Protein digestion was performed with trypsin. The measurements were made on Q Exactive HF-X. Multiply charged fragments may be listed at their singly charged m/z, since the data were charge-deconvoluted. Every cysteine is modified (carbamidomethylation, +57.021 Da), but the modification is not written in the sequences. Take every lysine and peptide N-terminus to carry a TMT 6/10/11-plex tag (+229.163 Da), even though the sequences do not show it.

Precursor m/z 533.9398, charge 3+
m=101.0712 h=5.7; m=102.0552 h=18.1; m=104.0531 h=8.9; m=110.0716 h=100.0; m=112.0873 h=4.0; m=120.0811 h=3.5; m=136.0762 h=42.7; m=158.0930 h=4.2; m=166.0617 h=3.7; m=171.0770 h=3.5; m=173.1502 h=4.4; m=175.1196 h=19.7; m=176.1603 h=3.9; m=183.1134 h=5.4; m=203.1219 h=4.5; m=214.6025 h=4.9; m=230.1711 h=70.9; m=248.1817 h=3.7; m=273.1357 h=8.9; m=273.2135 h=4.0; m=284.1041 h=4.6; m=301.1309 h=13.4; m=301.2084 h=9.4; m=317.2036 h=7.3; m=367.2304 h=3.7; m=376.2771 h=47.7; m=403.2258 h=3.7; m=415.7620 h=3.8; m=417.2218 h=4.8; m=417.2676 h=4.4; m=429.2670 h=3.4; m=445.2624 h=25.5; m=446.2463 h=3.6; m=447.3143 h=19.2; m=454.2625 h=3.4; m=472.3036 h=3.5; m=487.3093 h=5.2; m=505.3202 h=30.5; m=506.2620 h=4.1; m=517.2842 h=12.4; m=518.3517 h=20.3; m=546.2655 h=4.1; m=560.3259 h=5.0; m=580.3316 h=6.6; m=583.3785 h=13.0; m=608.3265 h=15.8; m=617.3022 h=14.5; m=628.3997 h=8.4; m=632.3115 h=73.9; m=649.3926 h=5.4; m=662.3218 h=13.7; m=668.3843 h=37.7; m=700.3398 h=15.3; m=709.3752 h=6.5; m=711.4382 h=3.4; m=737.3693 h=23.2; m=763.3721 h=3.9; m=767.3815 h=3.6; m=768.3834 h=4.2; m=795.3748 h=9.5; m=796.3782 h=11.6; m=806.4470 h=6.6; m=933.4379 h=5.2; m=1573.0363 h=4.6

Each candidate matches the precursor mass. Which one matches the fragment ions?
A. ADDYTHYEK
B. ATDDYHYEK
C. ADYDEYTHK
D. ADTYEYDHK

It's B: ATDDYHYEK. Per candidate, the matched b and y ions number 6 for A, 8 for B, 2 for C and 3 for D.

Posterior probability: 99%
Annotated peaks: 376.2771 is y1; 505.3202 is y2; 668.3843 is y3; 403.2258 is y4^2; 301.2084 is b1; 517.2842 is b3; 632.3115 is b4; 795.3748 is b5; 487.3093 is y2-H2O; 273.2135 is a1; 767.3815 is a5; 273.1357 is YH-CO internal; 301.1309 is YH internal; 102.0552 is imm(E); 110.0716 is imm(H); 136.0762 is imm(Y); 230.1711 is whole tag